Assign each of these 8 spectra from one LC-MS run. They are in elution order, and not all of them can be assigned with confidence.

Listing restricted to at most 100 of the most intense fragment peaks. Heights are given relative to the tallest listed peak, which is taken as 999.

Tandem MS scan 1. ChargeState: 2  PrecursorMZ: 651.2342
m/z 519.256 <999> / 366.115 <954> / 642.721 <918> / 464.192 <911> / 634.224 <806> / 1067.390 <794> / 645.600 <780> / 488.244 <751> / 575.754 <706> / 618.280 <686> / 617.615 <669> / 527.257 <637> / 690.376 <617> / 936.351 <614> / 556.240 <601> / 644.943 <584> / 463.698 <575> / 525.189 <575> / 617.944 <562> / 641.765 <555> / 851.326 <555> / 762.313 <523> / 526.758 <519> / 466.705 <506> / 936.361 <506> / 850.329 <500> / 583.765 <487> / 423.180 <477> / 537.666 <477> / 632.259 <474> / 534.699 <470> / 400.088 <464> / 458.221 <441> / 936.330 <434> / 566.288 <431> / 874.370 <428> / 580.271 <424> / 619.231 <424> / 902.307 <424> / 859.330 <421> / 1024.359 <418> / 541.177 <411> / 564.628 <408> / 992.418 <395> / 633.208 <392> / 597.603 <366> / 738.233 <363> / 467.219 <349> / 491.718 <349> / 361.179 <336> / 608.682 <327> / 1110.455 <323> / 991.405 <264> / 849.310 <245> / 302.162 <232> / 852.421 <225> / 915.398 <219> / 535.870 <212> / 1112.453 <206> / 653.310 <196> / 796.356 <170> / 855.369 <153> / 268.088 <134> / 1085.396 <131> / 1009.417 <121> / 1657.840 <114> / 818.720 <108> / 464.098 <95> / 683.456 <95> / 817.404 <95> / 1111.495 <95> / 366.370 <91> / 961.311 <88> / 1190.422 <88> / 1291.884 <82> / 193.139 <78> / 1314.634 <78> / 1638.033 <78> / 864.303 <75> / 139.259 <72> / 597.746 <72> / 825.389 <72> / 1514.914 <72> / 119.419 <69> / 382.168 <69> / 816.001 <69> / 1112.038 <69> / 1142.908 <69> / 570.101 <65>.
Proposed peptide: SM[Oxidation]MSSY[Phospho]SAADR [high]
Fragment assignments:
  361.179 y3
  519.256 y5
  849.310 y7
  936.351 y8
  1067.390 y9
  366.115 b3
  525.189 y9-H2O++
  619.231 prec-CH4SO++
  642.721 prec-NH3++

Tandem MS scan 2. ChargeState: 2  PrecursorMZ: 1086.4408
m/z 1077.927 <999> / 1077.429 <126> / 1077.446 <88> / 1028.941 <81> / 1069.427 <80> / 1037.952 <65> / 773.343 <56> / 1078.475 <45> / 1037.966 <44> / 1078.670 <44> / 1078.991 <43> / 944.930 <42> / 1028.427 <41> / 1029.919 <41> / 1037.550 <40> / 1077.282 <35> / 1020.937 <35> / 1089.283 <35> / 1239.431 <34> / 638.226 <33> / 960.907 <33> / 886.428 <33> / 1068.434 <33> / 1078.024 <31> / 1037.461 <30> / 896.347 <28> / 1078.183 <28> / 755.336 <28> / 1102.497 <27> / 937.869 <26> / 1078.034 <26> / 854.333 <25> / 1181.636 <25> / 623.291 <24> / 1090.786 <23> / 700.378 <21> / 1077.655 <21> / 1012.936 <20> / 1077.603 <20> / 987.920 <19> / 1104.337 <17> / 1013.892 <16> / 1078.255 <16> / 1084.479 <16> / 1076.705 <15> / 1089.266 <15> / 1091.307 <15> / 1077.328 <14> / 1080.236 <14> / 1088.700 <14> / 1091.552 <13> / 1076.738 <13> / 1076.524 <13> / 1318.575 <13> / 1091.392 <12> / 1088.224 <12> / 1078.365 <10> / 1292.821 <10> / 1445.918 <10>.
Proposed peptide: QRGS[Phospho]ETDTDSEIHESASDK [moderate] / QRGSET[Phospho]DTDSEIHESASDK [very low]
Same sequence; the site is what is uncertain.
Fragment assignments, taking the likeliest candidate:
  773.343 y7
  886.428 y8
  1102.497 y10
  1318.575 y12
  638.226 b5
  755.336 y7-H2O
  1084.479 y10-H2O
  1013.892 y18-NH3++
  1037.461 prec-H3PO4++
  1077.429 prec-H2O++
  1077.927 prec-NH3++
  1037.966 prec-H3PO4++ M+1

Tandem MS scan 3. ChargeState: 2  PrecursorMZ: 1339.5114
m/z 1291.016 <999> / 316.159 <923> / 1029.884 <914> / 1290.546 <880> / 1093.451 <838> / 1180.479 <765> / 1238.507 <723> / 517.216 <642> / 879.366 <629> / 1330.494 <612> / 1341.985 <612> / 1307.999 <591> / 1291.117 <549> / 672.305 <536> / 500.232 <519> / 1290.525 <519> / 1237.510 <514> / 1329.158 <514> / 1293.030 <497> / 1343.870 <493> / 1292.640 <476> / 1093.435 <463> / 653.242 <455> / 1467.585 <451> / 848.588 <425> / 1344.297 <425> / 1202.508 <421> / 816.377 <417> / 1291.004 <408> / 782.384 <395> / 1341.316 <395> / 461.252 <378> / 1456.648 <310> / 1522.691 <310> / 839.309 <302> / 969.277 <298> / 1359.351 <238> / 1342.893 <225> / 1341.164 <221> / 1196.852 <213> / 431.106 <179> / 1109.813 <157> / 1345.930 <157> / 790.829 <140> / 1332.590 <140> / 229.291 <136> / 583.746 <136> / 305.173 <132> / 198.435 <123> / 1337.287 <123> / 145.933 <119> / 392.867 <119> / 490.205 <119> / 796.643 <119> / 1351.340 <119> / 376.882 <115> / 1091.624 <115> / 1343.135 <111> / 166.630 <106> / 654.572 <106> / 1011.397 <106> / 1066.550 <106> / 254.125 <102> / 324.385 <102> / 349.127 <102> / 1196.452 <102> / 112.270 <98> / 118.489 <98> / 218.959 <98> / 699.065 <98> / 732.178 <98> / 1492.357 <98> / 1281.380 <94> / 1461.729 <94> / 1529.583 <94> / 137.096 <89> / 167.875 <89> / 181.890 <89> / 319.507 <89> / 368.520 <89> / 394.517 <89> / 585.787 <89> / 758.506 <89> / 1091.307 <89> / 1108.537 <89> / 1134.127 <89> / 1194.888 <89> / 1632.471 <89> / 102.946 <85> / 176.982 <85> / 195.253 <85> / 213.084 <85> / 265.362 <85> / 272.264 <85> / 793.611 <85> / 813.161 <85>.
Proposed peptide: LQEEGGGS[Phospho]DEEETGSPSEDGM[Oxidation]QSAR [high]
Fragment assignments:
  461.252 y4
  1093.451 y10
  1180.479 y11
  1237.510 y12
  1467.585 y14
  500.232 b4
  316.159 y3-NH3
  1290.525 prec-H3PO4++
  1330.494 prec-H2O++
  1238.507 y12 M+1
  1291.016 prec-H3PO4++ M+1

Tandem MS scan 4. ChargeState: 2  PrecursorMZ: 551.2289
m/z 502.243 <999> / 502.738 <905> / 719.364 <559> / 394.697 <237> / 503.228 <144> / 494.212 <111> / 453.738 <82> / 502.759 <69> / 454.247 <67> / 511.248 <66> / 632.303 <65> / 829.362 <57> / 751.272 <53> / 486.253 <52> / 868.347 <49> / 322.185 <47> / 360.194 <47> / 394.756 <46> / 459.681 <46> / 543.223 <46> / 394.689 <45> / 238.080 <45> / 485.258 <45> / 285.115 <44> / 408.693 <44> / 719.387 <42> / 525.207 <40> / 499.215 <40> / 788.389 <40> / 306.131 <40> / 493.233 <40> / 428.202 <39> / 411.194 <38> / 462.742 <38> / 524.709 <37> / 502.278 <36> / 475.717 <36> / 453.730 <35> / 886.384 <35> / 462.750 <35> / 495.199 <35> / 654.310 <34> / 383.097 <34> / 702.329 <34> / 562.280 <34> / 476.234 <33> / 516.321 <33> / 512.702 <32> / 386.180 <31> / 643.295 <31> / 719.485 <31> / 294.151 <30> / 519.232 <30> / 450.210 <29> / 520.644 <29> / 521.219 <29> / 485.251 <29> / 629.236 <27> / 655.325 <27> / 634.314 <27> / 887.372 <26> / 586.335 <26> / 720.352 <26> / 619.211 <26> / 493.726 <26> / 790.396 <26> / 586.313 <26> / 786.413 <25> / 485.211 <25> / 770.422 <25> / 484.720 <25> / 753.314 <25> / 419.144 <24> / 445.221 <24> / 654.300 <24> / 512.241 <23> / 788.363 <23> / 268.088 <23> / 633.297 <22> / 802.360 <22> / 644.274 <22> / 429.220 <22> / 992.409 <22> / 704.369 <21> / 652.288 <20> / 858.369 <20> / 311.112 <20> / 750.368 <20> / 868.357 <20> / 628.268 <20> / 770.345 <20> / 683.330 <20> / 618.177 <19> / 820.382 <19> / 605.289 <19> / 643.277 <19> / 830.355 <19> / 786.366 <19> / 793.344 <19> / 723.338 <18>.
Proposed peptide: SQS[Phospho]PHYFR [very high]
Fragment assignments:
  322.185 y2
  485.251 y3
  719.364 y5
  383.097 b3
  605.289 y4-NH3
  702.329 y5-NH3
  788.389 y6-H3PO4
  868.347 y6-H2O
  394.697 y6-H3PO4++
  285.115 b3-H3PO4
  519.232 b5-H3PO4
  829.362 b7-H3PO4
  502.243 prec-H3PO4++

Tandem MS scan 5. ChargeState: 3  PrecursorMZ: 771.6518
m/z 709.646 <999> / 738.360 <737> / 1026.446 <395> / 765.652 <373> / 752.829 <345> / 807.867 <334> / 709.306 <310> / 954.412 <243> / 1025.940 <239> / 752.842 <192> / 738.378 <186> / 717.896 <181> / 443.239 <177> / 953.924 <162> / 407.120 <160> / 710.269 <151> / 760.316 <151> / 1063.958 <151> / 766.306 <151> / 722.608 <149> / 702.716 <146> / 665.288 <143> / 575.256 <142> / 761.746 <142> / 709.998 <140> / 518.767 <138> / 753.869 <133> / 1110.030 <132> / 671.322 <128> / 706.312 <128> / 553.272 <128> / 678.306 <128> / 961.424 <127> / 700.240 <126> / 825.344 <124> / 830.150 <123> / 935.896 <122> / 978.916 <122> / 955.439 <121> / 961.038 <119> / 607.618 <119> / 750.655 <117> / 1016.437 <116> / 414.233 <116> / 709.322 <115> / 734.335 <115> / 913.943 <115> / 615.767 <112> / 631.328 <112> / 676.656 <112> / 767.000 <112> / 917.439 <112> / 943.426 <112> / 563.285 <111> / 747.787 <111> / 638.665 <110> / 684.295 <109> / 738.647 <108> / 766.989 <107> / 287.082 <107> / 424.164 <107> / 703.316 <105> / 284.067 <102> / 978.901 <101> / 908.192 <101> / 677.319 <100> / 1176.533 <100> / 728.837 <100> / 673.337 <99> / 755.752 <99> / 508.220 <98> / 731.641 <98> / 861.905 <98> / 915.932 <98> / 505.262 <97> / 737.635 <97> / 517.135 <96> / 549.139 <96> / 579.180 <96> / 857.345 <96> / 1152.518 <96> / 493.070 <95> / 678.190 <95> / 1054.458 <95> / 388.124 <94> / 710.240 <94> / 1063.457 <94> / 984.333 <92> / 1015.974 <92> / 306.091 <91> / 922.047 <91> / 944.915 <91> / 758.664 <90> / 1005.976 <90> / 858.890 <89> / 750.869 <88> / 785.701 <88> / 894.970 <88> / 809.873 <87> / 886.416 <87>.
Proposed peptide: DM[Oxidation]GSC[Carbamidomethyl]EIY[Phospho]PQTIQHNPNGR [high]
Fragment assignments:
  443.239 y4
  518.767 y9++
  631.328 y11++
  752.842 y12++
  953.924 y15++
  1025.940 y17++
  407.120 b4
  677.319 y6-NH3
  944.915 y15-H2O++
  549.139 b5-H2O
  678.190 b6-H2O
  765.652 prec-H2O+++
  1026.446 y17++ M+1

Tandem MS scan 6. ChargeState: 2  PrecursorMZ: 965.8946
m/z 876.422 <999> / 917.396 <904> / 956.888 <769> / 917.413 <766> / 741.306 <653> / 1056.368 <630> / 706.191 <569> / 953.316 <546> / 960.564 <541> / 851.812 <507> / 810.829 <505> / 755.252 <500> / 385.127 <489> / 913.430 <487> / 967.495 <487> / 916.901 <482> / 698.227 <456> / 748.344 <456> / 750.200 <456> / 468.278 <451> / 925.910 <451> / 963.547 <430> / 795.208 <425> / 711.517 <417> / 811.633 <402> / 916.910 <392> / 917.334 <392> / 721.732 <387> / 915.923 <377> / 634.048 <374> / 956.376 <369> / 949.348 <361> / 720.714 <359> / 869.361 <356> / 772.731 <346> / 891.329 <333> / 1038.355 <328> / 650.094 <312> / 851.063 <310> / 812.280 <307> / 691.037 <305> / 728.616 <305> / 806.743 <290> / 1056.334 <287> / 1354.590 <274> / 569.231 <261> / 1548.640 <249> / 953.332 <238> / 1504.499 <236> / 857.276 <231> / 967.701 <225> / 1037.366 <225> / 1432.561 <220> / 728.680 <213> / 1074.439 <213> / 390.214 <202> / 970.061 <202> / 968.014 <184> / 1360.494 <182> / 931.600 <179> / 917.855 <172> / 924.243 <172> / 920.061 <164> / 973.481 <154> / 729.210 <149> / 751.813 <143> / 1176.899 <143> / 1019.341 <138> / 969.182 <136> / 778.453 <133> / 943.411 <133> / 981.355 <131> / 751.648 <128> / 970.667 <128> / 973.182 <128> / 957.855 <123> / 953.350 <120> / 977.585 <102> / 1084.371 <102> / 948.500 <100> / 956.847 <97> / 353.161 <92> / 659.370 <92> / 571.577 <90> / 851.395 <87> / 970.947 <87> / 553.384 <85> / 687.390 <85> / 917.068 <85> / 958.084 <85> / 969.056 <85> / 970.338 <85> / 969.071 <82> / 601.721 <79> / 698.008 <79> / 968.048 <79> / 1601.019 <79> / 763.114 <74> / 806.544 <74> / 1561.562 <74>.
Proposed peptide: HC[Carbamidomethyl]STY[Phospho]QPTPPLSPAS[Phospho]K [low] / HC[Carbamidomethyl]STY[Phospho]QPTPPLS[Phospho]PASK [low]
Same sequence; the site is what is uncertain.
Fragment assignments, taking the likeliest candidate:
  569.231 y5
  876.422 y8
  385.127 b3
  729.210 b5
  857.276 b6
  778.453 y8-H3PO4
  1037.366 b8-H2O
  1038.355 b8-NH3
  1432.561 b12-NH3
  916.910 prec-H3PO4++
  956.888 prec-H2O++

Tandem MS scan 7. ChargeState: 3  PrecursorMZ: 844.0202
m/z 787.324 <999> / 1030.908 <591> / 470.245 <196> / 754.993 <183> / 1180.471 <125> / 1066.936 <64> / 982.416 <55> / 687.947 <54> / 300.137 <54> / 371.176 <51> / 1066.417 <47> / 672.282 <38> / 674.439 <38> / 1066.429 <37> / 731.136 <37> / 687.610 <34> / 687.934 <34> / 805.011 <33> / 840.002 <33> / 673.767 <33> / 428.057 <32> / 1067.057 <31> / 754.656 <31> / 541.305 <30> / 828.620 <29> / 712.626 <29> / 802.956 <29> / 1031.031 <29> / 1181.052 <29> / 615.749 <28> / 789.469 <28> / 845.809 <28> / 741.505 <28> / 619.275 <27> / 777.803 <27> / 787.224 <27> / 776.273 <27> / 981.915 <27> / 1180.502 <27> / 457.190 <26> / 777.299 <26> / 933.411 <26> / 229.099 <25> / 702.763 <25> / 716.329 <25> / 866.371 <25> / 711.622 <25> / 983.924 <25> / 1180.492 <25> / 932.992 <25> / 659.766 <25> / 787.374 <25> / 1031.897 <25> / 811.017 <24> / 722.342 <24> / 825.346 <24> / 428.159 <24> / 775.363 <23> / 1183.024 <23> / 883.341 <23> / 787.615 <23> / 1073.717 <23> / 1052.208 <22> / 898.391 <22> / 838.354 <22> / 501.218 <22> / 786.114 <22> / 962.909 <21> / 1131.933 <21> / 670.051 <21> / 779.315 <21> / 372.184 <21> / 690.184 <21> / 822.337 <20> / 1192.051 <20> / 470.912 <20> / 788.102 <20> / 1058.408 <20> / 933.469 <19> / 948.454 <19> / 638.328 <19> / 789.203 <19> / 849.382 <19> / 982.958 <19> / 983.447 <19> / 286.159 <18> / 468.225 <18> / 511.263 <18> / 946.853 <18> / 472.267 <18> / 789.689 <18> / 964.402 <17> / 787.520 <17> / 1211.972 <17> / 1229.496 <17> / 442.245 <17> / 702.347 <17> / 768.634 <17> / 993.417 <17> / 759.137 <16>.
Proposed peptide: AVPMAPAPAS[Phospho]PGSSNDSSARS[Phospho]QER [low] / AVPMAPAPAS[Phospho]PGSSNDSS[Phospho]ARSQER [very low] / AVPMAPAPAS[Phospho]PGSSNDS[Phospho]SARSQER [very low] / AVPMAPAPAS[Phospho]PGSS[Phospho]NDSSARSQER [very low]
Same sequence; the site is what is uncertain.
Fragment assignments, taking the likeliest candidate:
  457.190 y7++
  1229.496 y10
  779.315 y14++
  946.853 y17++
  1030.908 y19++
  1066.429 y20++
  1131.933 y21++
  1180.471 y22++
  470.245 b5
  638.328 b7
  982.416 y8-H2O
  981.915 y19-H3PO4++
  442.245 a5
  838.354 prec-NH3+++
  300.137 int PMA
  371.176 int MAPA
  468.225 int PMAPA
  1066.936 y20++ M+1

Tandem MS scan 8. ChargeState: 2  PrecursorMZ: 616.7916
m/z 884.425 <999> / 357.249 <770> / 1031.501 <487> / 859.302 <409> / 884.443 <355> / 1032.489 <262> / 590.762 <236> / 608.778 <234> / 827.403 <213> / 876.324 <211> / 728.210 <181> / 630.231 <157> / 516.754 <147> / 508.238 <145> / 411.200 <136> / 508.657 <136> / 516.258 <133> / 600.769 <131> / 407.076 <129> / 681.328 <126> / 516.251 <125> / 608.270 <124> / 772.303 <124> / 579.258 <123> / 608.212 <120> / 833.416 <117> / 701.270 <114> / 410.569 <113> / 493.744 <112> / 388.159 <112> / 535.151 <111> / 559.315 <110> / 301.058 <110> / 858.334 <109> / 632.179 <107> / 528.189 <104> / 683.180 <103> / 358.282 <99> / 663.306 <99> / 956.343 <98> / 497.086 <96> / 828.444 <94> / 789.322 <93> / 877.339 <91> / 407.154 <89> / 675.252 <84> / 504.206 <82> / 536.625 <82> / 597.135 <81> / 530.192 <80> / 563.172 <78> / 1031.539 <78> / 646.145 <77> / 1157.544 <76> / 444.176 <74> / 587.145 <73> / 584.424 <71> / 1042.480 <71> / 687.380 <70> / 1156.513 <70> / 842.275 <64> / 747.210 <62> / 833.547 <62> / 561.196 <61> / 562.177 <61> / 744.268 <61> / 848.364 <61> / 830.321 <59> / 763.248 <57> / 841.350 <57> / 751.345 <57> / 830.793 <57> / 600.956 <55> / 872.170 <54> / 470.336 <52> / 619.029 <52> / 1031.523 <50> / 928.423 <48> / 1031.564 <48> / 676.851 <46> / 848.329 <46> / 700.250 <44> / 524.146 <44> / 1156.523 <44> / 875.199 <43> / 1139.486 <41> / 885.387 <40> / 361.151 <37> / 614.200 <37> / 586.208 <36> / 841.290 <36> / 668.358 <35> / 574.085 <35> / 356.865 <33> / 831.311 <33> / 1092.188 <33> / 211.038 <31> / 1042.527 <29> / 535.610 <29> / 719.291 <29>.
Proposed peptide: SNFGY[Phospho]NIPLK [very high]
Fragment assignments:
  357.249 y3
  470.336 y4
  827.403 y6
  884.425 y7
  1031.501 y8
  516.251 y8++
  763.248 b6
  876.324 b7
  388.159 b4-H2O
  632.179 b5-NH3
  859.302 b7-NH3
  956.343 b8-NH3
  848.329 a7
  608.270 prec-NH3++
  516.754 y8++ M+1

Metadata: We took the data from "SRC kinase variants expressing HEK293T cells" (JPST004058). Sample from Homo sapiens. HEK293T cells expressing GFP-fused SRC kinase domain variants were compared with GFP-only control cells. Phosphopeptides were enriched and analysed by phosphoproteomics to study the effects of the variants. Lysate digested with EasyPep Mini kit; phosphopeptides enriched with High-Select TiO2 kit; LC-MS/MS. Recorded for this sample: strain: HEK293T; material: cell lysate; extract: TiO2 phosphopeptide enrichment. Proteolytic enzyme: trypsin.